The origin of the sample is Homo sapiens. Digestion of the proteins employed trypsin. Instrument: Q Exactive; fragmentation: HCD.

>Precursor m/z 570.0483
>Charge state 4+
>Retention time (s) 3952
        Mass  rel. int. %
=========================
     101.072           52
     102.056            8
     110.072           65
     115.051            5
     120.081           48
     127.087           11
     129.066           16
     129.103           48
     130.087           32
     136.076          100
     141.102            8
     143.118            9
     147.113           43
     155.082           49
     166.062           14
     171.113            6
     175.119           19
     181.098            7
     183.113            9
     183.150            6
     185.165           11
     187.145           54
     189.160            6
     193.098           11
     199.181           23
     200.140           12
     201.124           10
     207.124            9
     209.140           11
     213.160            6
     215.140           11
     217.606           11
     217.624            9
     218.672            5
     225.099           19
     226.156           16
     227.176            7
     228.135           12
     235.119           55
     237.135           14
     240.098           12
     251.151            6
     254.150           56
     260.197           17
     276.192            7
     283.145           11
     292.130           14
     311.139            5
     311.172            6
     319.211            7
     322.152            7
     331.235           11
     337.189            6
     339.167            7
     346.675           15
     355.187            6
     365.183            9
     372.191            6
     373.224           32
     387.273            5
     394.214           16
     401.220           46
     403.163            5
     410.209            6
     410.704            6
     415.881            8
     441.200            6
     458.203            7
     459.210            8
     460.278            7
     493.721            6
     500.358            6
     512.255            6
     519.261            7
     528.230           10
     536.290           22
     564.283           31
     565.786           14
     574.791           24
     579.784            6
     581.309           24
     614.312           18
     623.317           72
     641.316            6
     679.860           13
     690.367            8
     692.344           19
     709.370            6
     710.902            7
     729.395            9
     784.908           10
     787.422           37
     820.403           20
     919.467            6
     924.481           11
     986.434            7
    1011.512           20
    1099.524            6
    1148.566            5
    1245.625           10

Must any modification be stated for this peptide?
None to report.

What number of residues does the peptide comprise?
20 residues in total.

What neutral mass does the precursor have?
From (m/z − 1.00728) × 4 we get 2276.164 Da.

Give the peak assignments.
136.076 is immonium Y, 623.317 is y11 2+, 110.072 is immonium H, 254.150 is b3, 235.119 is internal PH, 101.072 is immonium Q, 155.082 is b2, 129.103 is y1-H2O, 120.081 is immonium F, 401.220 is b4, 147.113 is y1, 787.422 is y7, 130.087 is y1-NH3, 373.224 is a4, 564.283 is b5, 574.791 is y10 2+, 536.290 is a5, 1011.512 is y9, 820.403 is b7, 692.344 is b6, 225.099 is internal HS, 614.312 is y11-H2O 2+, 260.197 is y2, 394.214 is y7 2+, 226.156 is a3, 292.130 is internal YQ, 679.860 is y12 2+, 228.135 is internal QV, 200.140 is internal QV-CO, 283.145 is internal FY-CO, 331.235 is y3, 185.165 is internal VL-CO, 924.481 is y8, 127.087 is a2, 784.908 is y14-NH3 2+, 1245.625 is y11, 528.230 is internal PTEEA, 207.124 is internal PH-CO, 729.395 is y13 2+, 415.881 is y11 3+, 102.056 is immonium E, 459.210 is internal PHSH, 690.367 is y6, 322.152 is internal PHS, 460.278 is y4, 519.261 is internal YQQV, 410.209 is internal VFY, 641.316 is internal PTEEAL, 213.160 is internal VL, 919.467 is b8, 1148.566 is y10, 311.139 is internal FY

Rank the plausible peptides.
1. PGVFYQQVLPHSHPTEEALK (99%)

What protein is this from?
Centrosome-associated protein ALMS1 (ALMS1, Q8TCU4), residues 1340 to 1359.

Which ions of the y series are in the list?
y1, y2, y3, y4, y6, y7, y8, y9, y10, y11, y12 and y13.

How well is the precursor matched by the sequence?
The mass error is +2.2 ppm, as the calculated m/z is 570.0470.

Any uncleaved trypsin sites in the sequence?
Zero missed sites.